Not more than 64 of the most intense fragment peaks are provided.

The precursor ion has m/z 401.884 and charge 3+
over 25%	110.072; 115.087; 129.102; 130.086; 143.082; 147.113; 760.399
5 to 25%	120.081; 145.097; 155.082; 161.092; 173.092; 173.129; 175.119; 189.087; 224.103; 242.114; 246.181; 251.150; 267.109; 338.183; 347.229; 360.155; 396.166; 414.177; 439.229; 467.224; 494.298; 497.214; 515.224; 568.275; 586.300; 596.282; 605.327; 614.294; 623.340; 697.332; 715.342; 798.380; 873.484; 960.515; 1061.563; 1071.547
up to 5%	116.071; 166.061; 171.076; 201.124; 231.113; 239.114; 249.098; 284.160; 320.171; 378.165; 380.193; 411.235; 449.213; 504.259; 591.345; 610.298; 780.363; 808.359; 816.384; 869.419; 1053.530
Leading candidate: AATSIHEFTVK (prob. 99%)
Modifications: none | Theoretical neutral mass: 1202.6295 Da | Share of listed intensity explained: 82% | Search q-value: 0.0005 | Order taken from the database: none
Fragment matches:
- 110.072: immonium H
- 115.087: a2
- 120.081: immonium F
- 129.102: y1-H2O
- 130.086: y1-NH3
- 143.082: b2
- 145.097: int. AT-CO
- 147.113: y1
- 155.082: int. AT-H2O
- 161.092: int. TS-CO
- 171.076: int. TS-H2O
- 173.092: int. AT
- 173.129: int. SI-CO
- 189.087: int. TS
- 201.124: int. SI
- 239.114: int. HE-CO
- 246.181: y2
- 249.098: int. HE-H2O
- 251.150: int. IH
- 267.109: int. HE
- 320.171: int. SIH-H2O
- 338.183: int. SIH
- 347.229: y3
- 360.155: int. EFT-H2O
- 378.165: int. EFT
- 380.193: int. IHE
- 396.166: int. HEF-H2O
- 414.177: int. HEF
- 439.229: int. TSIH
- 467.224: int. SIHE
- 494.298: y4
- 515.224: int. HEFT
- 605.327: y5-H2O
- 623.340: y5
- 760.399: y6
- 873.484: y7
- 960.515: y8
- 1061.563: y9

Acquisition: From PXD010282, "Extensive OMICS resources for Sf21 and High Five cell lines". Species listed for the study: Spodoptera frugiperda and Trichoplusia ni. The sample: strain: Sf21; material: cells; extract: tryptic peptides, high pH reversed-phase prefractionated; method: MaxQuant Andromeda peak list, HCD FTMS. The protein sample was treated with trypsin for digestion. Processing: isotope clusters collapsed and converted to charge 1; other peaks left as measured.